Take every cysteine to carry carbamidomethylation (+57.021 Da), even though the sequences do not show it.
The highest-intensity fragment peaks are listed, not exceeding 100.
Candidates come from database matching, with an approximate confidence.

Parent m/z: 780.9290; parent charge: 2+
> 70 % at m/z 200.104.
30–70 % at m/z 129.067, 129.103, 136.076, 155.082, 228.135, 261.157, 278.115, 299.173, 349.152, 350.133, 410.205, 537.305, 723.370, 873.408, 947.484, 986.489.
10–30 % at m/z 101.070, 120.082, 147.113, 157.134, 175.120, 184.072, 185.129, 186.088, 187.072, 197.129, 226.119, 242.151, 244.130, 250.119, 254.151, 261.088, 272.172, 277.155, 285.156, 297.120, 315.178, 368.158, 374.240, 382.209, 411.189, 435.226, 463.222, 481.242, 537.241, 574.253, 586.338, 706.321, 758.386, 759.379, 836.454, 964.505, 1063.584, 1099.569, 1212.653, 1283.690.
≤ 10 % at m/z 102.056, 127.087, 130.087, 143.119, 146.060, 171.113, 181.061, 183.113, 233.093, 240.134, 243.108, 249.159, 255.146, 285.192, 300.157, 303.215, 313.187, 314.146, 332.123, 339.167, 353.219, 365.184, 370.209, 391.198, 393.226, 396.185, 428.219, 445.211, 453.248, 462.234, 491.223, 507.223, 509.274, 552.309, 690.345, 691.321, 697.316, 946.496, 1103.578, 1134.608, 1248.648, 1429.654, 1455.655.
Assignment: GAALNAVQIGEYLNK
Estimated confidence: 99%
Alternatives: n/a
PTMs: none
Elemental formula: C69H113N19O22
Theoretical neutral mass: 1559.8308 Da
Mass error: +8.1 ppm
Backbone bonds with an ion: 12 of 14
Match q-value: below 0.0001
Protein: Aspartate-semialdehyde dehydrogenase (asd, A0AAE6M775)
Position in protein: 307-321
Neutral mass: 1559.843 Da
Fragment annotation: 147.113 is y1 | 261.157 is y2 | 374.240 is y3 | 537.305 is y4 | 723.370 is y6 | 836.454 is y7 | 964.505 is y8 | 1063.584 is y9 | 1134.608 is y10 | 1248.648 is y11 | 129.067 is b2 | 200.104 is b3 | 313.187 is b4 | 129.103 is y1-H2O | 130.087 is y1-NH3 | 244.130 is y2-NH3 | 946.496 is y8-H2O | 947.484 is y8-NH3 | 410.205 is b5-NH3 | 481.242 is b6-NH3 | 101.070 is a2 | 285.192 is a4 | 285.156 is internal NAV | 299.173 is internal ALN | 300.157 is internal IGE | 332.123 is internal GEY-H2O | 350.133 is internal GEY | 370.209 is internal AALN | 391.198 is internal YLN | 428.219 is internal QIGE | 463.222 is internal IGEY | 102.056 is imm(E) | 136.076 is imm(Y)
Likely interfering peptide: NYALLIDGDNISPR, charge 2, m/z 780.91; its peaks: 175.120 is y1 | 272.172 is y2 | 278.115 is b2 | 349.152 is b3 | 462.234 is b4 | 758.386 is y7 | 873.408 is y8 | 986.489 is y9

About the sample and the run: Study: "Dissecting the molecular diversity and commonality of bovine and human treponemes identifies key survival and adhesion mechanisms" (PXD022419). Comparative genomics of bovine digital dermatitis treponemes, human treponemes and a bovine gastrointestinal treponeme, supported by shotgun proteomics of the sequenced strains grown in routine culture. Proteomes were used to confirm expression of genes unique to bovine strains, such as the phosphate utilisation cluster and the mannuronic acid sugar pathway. Conditions of this sample: material: cell pellet. The digestion used trypsin. The mass spectrometer was Q Exactive.